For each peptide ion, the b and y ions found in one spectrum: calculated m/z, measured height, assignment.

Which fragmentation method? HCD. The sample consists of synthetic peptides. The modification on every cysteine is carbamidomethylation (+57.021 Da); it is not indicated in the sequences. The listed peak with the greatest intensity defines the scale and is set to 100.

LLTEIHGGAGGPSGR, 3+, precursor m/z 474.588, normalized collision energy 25
208.616 (1) [y4²⁺]
227.175 (11) [b2]
416.225 (2) [y4]
426.707 (12) [y10²⁺]
473.247 (1) [y5]
483.249 (9) [y11²⁺]
530.268 (3) [y6]
547.771 (4) [y12²⁺]
598.294 (100) [y13²⁺]
654.836 (19) [y14²⁺]
658.327 (2) [y8]
715.348 (8) [y9]
852.407 (2) [y10]

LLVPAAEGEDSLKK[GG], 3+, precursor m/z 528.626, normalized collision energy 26
227.175 (40) [b2]
261.156 (4) [y1]
326.244 (9) [b3]
389.251 (2) [y2]
502.335 (1) [y3]
545.772 (2) [y9²⁺]
565.371 (1) [b6]
581.291 (2) [y10²⁺]
589.367 (3) [y4]
629.817 (100) [y11²⁺]
679.352 (24) [y12²⁺]
704.394 (4) [y5]
735.894 (1) [y13²⁺]
833.436 (1) [y6]
890.458 (5) [y7]
1019.500 (2) [y8]
1090.537 (4) [y9]
1161.575 (2) [y10]

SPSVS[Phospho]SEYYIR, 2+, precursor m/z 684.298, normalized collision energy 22
175.119 (48) [y1]
185.092 (38) [b2]
272.124 (23) [b3]
288.203 (15) [y2]
371.193 (25) [b4]
451.266 (25) [y3]
592.255 (59) [y9²⁺]
614.330 (33) [y4]
640.782 (83) [y10²⁺]
743.372 (14) [y5]
830.404 (34) [y6]
997.403 (100) [y7]
1096.471 (23) [y8]
1183.503 (36) [y9]
1193.476 (18) [b10]

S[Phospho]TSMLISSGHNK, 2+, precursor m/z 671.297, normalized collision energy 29
147.113 (9) [y1]
261.156 (12) [y2]
269.053 (13) [b2]
356.085 (9) [b3]
398.215 (4) [y3]
428.238 (3) [y8²⁺]
455.236 (10) [y4]
487.126 (9) [b4]
493.758 (6) [y9²⁺]
537.274 (15) [y10²⁺]
542.268 (18) [y5]
587.798 (7) [y11²⁺]
600.210 (4) [b5]
629.300 (100) [y6]
742.384 (89) [y7]
855.468 (63) [y8]
986.509 (31) [y9]
1073.541 (11) [y10]

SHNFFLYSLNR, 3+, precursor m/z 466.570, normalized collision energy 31
175.119 (13) [y1]
225.098 (26) [b2]
289.162 (14) [y2]
326.674 (3) [y5²⁺]
339.141 (22) [b3]
402.246 (23) [y3]
486.210 (45) [b4]
489.278 (100) [y4]
555.274 (1) [b9²⁺]
633.278 (39) [b5]
652.341 (78) [y5]
746.362 (17) [b6]
765.425 (11) [y6]

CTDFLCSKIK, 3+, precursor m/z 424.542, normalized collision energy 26
147.113 (35) [y1]
238.166 (3) [y4²⁺]
260.197 (19) [y2]
262.086 (15) [b2]
318.181 (18) [y5²⁺]
374.723 (21) [y6²⁺]
377.113 (33) [b3]
388.292 (7) [y3]
448.257 (33) [y7²⁺]
475.324 (49) [y4]
505.771 (48) [y8²⁺]
524.181 (36) [b4]
556.294 (24) [y9²⁺]
635.354 (100) [y5]
637.265 (6) [b5]
748.439 (25) [y6]
895.507 (4) [y7]

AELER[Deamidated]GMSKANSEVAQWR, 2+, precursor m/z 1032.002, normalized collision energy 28
175.119 (18) [y1]
201.087 (27) [b2]
314.171 (19) [b3]
361.198 (18) [y2]
443.214 (34) [b4]
489.257 (9) [y3]
560.294 (24) [y4]
638.326 (5) [y11²⁺]
659.362 (21) [y5]
732.357 (41) [y13²⁺]
788.405 (8) [y6]
810.899 (7) [y14²⁺]
875.437 (22) [y7]
931.963 (16) [y16²⁺]
989.480 (39) [y8]
1060.517 (56) [y9]
1188.612 (30) [y10]
1275.644 (51) [y11]
1406.685 (19) [y12]
1463.706 (100) [y13]

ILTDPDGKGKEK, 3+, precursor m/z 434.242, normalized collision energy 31
147.113 (18) [y1]
227.175 (14) [b2]
276.155 (2) [y2]
323.698 (6) [y6²⁺]
381.211 (3) [y7²⁺]
420.727 (20) [b8²⁺]
429.738 (100) [y8²⁺]
461.272 (6) [y4]
487.251 (12) [y9²⁺]
537.775 (24) [y10²⁺]
594.317 (14) [y11²⁺]
646.388 (9) [y6]
712.351 (2) [b7]
761.415 (8) [y7]
840.446 (3) [b8]
858.468 (21) [y8]
973.495 (2) [y9]

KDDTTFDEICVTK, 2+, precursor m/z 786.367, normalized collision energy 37
147.113 (43) [y1]
244.129 (32) [b2]
248.160 (100) [y2]
347.229 (21) [y3]
359.156 (33) [b3]
460.204 (9) [b4]
507.260 (73) [y4]
561.251 (7) [b5]
620.344 (27) [y5]
708.320 (9) [b6]
749.386 (11) [y6]
823.347 (24) [b7]
864.413 (29) [y7]
952.389 (53) [b8]
1011.482 (29) [y8]
1065.474 (33) [b9]
1112.529 (28) [y9]
1213.577 (8) [y10]
1443.631 (8) [y12]

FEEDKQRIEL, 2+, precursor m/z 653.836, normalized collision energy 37
132.102 (7) [y1]
277.118 (61) [b2]
451.259 (8) [y7²⁺]
467.225 (22) [b7²⁺]
530.330 (27) [y4]
588.288 (9) [b9²⁺]
658.388 (61) [y5]
786.483 (87) [y6]
901.510 (59) [y7]
1030.553 (100) [y8]
1159.595 (34) [y9]